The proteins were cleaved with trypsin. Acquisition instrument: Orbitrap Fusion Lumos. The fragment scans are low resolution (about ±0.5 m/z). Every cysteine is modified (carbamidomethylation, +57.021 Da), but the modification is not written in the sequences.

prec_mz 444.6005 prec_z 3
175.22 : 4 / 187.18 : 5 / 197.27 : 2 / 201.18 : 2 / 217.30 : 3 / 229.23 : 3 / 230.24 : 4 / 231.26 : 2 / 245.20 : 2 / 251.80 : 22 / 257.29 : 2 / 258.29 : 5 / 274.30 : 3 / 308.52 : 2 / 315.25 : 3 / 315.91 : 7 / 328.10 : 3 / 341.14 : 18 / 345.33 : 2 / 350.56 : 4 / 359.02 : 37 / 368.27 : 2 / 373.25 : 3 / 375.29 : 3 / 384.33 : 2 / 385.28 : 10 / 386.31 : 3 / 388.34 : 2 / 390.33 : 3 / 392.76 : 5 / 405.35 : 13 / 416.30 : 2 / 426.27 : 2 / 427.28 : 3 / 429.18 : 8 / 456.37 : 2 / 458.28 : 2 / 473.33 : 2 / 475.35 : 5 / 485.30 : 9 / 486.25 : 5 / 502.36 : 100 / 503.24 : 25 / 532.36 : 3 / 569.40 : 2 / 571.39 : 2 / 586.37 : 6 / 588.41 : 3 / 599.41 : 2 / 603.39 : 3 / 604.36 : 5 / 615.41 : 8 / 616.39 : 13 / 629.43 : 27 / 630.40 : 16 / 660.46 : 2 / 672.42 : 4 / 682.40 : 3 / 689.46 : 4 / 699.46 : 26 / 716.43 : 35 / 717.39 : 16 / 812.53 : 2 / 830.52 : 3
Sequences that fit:
  KFNILTLPMVR (very strong)
Chemical formula: C62H106N16O14S
Monoisotopic mass: 1330.7795 Da
Error: +0.1 ppm
Share of listed intensity explained: 53%
Explained peaks:
- 175.22: y1+
- 274.30: y2+
- 405.35: y3+
- 502.36: y4+
- 251.80: y4++
- 615.41: y5+
- 716.43: y6+
- 359.02: y6++
- 390.33: b3+
- 616.39: b5+
- 830.52: b7+
- 373.25: b3-NH3+
- 485.30: b4-H2O+ or y4-NH3+
- 699.46: b6-H2O+ or y6-NH3+